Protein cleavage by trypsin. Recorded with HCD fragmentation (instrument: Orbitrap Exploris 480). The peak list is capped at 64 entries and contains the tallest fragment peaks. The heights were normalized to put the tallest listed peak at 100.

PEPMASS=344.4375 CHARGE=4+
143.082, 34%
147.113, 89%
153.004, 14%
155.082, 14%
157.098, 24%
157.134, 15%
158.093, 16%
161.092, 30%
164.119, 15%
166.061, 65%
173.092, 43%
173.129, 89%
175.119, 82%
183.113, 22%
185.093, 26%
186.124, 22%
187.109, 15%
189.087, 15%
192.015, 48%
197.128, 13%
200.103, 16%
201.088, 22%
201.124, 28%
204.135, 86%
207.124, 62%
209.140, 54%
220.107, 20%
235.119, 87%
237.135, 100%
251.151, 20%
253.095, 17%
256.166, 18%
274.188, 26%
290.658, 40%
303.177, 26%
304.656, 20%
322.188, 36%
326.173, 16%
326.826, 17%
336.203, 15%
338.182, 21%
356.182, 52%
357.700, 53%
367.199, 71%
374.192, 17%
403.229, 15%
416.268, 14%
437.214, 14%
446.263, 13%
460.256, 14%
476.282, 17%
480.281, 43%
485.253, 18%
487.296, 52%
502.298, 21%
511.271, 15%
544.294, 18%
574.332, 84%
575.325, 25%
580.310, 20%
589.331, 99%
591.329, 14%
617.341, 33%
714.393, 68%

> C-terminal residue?
Lysine, written K.

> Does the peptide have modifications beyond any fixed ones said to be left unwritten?
The answer is no.

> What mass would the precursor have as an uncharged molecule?
M = (m/z − 1.00728) × 4 = 1373.721 Da.

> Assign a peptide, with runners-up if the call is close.
STVHVHPHLYGK
ID confidence: 0.99

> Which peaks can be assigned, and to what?
mz,ion
147.113,y1
204.135,y2
367.199,y3
480.281,y4
617.341,y5
714.393,y6
357.700,y6 2+
544.294,y9 2+
189.087,b2
186.124,y2-H2O
187.109,y2-NH3
161.092,a2
336.203,internal-VHV
338.182,internal-TVH
374.192,internal-HVH
511.271,internal-PHLY

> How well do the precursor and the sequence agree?
Referenced to the computed m/z of 344.4374, the error is +0.3 ppm.

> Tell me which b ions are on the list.
b2.

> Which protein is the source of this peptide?
Vitellogenin (VG, Q27309), residues 274 to 285; the same sequence is also encoded elsewhere (other genes: 1).

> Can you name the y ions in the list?
y1, y2, y3, y4, y5, y6 and y9.